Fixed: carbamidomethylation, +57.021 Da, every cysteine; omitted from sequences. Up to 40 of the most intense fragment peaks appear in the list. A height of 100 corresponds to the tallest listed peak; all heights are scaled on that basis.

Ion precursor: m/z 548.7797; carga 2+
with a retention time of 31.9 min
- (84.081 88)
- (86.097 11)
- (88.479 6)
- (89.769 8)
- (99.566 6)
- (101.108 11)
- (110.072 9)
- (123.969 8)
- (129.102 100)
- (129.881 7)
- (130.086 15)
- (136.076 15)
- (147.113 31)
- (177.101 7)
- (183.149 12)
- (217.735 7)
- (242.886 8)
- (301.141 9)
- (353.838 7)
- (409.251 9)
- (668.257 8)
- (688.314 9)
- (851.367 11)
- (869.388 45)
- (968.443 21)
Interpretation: KVSEEDYVK [99%]
Elemental formula: C48H77N11O18
Precursor mass error: +0.0 ppm
Explained intensity: 76%
Cleavages seen: 5 of 8
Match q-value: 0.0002
Peak assignments:
- (84.081 88) [imm(K-17)]
- (86.097 11) [?]
- (88.479 6) [?]
- (89.769 8) [?]
- (99.566 6) [?]
- (101.108 11) [a1]
- (110.072 9) [?]
- (123.969 8) [?]
- (129.102 100) [y1-18]
- (129.881 7) [?]
- (130.086 15) [y1-17]
- (136.076 15) [imm(Y)]
- (147.113 31) [y1]
- (177.101 7) [?]
- (183.149 12) [?]
- (217.735 7) [?]
- (242.886 8) [?]
- (301.141 9) [?]
- (353.838 7) [?]
- (409.251 9) [y3]
- (668.257 8) [?]
- (688.314 9) [b6]
- (851.367 11) [b7]
- (869.388 45) [y7]
- (968.443 21) [y8]

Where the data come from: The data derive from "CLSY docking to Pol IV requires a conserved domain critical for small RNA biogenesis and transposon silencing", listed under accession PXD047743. In terms of species, the sample is from Arabidopsis thaliana. Immunoprecipitation and mass spectrometry of Pol IV complexes from Arabidopsis flowers. NRPD1-3xFLAG variants (wild type, CYC to AAA, YPMF to AAAA) were expressed in nrpd1-3 mutants to test association with CLSY proteins. Non-transgenic wild type controls were used for CLSY IPs. The sample: material: flowers, immunoprecipitated. Protease used: trypsin. Analysis was carried out on Q Exactive.